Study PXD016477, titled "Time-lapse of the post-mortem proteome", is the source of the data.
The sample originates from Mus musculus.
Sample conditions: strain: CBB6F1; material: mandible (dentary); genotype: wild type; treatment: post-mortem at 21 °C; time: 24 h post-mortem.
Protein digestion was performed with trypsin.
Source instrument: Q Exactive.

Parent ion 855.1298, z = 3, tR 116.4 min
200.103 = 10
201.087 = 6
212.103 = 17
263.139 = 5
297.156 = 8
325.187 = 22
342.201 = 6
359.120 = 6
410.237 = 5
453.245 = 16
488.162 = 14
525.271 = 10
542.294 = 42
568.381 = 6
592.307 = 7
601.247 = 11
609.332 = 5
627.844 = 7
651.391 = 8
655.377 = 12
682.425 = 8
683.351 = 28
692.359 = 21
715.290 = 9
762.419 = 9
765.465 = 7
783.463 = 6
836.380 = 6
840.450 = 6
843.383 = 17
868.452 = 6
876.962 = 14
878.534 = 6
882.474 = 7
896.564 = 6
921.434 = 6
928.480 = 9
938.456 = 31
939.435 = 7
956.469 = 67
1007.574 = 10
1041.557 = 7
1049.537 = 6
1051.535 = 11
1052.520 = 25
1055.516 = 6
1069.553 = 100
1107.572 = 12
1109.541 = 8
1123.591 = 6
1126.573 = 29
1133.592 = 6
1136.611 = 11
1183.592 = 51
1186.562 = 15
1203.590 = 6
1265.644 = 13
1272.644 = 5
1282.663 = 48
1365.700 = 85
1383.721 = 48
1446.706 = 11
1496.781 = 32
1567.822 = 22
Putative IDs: {"NDEELNKLLGGVTIAQGGVLPNIQA": "99%"}
Mods: none
Calculated mass: 2562.3653 Da
Measured neutral mass: 2562.368 Da
Ion assignments: b9 (1069.553); b13-H2O (1365.700); b8 (956.469); b11 (1183.592); b12 (1282.663); b13 (1383.721); y5 (542.294); b8-H2O (938.456); b10 (1126.573); b13-H2O++ (683.351); b9-NH3 (1052.520); b15 (1567.822); int(LPN) (325.187); b13++ (692.359); b7 (843.383); int(PN) (212.103); int(PNIQ) (453.245); b4 (488.162); b17++ (876.962); b12-NH3 (1265.644); y6 (655.377); b9-H2O (1051.535); b5 (601.247); y5-NH3 (525.271); y2-H2O (200.103); a8 (928.480); b6 (715.290); b10-NH3 (1109.541); a9 (1041.557); b11++ (592.307); b8-NH3 (939.435); y2-NH3 (201.087); b3 (359.120); b17-NH3++ (868.452)